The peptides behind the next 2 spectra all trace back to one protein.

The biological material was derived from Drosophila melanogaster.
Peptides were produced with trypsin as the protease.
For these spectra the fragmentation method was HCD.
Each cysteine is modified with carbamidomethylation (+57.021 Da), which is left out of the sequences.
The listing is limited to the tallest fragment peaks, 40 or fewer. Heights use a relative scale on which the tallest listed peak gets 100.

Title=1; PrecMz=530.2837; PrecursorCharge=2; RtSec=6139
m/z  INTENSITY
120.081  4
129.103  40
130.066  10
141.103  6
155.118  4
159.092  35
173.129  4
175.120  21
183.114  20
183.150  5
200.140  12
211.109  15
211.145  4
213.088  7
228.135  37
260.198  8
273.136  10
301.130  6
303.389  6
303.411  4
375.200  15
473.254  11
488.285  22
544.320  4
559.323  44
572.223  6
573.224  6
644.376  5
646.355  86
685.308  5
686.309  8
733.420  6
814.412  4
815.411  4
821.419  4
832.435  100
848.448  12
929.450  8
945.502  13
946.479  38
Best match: INWSALAER
Est. probability: 99%
Assigned peaks: y(1) = 175.12; y(3) = 375.20; y(4) = 488.29; y(5) = 559.32; y(6) = 646.36; y(7) = 832.44; y(8) = 946.48; b(2) = 228.14; y(7)-NH3 = 815.41; y(8)-NH3 = 929.45; b(2)-NH3 = 211.11; a(2) = 200.14; int(NW-CO) = 273.14; int(NW) = 301.13; Imm-W = 159.09

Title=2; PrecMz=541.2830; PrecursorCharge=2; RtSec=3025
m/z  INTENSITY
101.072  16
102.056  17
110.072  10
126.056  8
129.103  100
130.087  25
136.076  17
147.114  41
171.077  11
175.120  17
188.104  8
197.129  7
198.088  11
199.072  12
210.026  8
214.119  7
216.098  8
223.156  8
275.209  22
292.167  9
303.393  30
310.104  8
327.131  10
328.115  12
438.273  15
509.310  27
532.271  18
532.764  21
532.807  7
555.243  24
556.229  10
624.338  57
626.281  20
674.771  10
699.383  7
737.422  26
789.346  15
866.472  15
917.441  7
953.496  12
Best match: QSEIDAYKK
Est. probability: 99%
Assigned peaks: y(1) = 147.11; y(2) = 275.21; y(3) = 438.27; y(4) = 509.31; y(5) = 624.34; y(6) = 737.42; y(7) = 866.47; y(8) = 953.50; b(2) = 216.10; y(1)-H2O = 129.10; y(1)-NH3 = 130.09; b(2)-H2O = 198.09; b(2)-NH3 = 199.07; b(3)-H2O = 327.13; b(3)-NH3 = 328.12; b(5)-H2O = 555.24; b(5)-NH3 = 556.23; b(6)-H2O = 626.28; b(7)-H2O = 789.35; b(8)-H2O = 917.44; a(1) = 101.07; a(2) = 188.10; prec-NH3 2+ = 532.76; int(YK) = 292.17; Imm-E = 102.06; Imm-Y = 136.08

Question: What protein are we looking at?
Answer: ATP synthase subunit d, mitochondrial (ATPsynD, Q24251).

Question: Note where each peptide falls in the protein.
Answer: INWSALAER (11-19), QSEIDAYKK (98-106).

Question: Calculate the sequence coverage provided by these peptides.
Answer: 18 of 178 amino acid residues (10%).